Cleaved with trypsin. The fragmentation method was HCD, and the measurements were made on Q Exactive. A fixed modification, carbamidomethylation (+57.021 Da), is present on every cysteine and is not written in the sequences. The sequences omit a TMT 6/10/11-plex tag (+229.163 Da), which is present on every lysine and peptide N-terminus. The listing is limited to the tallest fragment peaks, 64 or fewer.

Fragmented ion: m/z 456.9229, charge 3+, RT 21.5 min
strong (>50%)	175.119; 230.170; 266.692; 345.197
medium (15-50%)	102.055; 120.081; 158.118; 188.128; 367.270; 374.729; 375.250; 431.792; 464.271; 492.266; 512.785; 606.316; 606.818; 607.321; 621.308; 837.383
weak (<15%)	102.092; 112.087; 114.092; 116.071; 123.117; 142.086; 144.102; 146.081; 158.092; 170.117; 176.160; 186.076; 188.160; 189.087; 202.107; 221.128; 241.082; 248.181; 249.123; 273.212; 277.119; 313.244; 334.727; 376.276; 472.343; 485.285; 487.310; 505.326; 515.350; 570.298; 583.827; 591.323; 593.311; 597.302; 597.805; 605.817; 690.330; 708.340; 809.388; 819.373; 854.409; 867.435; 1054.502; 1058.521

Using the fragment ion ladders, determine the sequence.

The precursor is at m/z 456.9229, its charge is 3+, and its neutral mass is 1367.747 Da.

b-ion series, N-terminus onward, starting at 1.007 (a proton):
b1 345.197: +344.190 = D with the terminal +229.16
b2 492.266: +147.069 = F
b3 621.308: +129.042 = E
b4 708.340: +87.032 = S
b5 837.383: +129.043 = E
Interval from the last b ion to the full peptide (MH+ less H2O): 513.36 = tentatively K(+229.16) + R, order unknown

The steps fix DFESE[gap 513.36], where a mass stands for residues that they leave open.

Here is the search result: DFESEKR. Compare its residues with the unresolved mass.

K[TMT6plex]R accounts for the 513.36 gap (calc. 513.359).
The whole peptide comes to 1367.745 Da, against 1367.747 measured.

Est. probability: 99%
Assigned peaks: 102.055 (E immonium); 112.087 (R-NH3 immonium); 120.081 (F immonium); 158.092 (y1-NH3); 175.119 (y1); 230.170 (tag ion); 249.123 (internal FE-CO); 266.692 (y2++); 277.119 (internal FE); 345.197 (b1); 374.729 (y4++); 464.271 (a2); 487.310 (internal EK); 492.266 (b2); 512.785 (y6++); 515.350 (y2-NH3); 593.311 (a3); 621.308 (b3); 690.330 (b4-H2O); 708.340 (b4); 809.388 (a5); 819.373 (b5-H2O); 837.383 (b5)